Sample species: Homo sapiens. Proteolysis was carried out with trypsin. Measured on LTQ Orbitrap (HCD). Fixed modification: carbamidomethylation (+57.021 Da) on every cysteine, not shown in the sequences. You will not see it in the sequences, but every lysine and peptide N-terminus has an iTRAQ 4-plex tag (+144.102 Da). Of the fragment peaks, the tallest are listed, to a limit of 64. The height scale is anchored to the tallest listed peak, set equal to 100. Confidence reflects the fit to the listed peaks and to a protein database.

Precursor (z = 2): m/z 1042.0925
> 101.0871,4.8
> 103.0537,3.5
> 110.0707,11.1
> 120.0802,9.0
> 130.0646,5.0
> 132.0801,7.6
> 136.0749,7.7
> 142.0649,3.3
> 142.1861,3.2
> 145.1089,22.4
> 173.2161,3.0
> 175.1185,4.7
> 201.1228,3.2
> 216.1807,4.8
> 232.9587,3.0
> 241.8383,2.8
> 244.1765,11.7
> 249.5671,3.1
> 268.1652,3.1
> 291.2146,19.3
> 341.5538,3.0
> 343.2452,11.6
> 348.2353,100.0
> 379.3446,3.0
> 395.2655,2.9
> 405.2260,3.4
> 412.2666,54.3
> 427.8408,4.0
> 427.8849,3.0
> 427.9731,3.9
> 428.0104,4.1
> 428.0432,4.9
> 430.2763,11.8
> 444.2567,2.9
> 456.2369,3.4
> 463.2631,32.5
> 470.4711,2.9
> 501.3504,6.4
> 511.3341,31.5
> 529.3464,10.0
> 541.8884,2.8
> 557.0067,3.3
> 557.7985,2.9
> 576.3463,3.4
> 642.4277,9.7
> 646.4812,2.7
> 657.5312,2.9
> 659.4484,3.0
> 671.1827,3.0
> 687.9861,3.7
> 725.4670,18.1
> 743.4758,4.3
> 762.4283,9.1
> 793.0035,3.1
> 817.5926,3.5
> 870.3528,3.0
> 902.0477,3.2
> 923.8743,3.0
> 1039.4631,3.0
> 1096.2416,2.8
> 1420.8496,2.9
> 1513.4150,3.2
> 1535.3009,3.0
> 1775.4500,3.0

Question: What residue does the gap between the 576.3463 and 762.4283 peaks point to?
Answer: It works out to 186.0820, which fits tryptophan (W) (residue mass 186.0793).

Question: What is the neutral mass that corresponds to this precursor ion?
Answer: 2082.170 Da = 2 × (m/z − 1.00728).

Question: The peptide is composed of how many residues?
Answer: Residue count: 16.

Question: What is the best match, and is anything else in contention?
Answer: VVSVLTVVHQDWLN(+0.98)GK (firm)

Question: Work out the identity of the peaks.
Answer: 110.0707 is immonium H; 145.1089 is whole tag; 201.1228 is int TV; 216.1807 is a(1); 244.1765 is b(1); 291.2146 is y(1); 343.2452 is b(2); 348.2353 is y(2); 412.2666 is b(3)-H2O; 430.2763 is b(3); 463.2631 is y(3); 501.3504 is a(4); 511.3341 is b(4)-H2O; 529.3464 is b(4); 576.3463 is y(4); 642.4277 is b(5); 725.4670 is b(6)-H2O; 743.4758 is b(6); 762.4283 is y(5)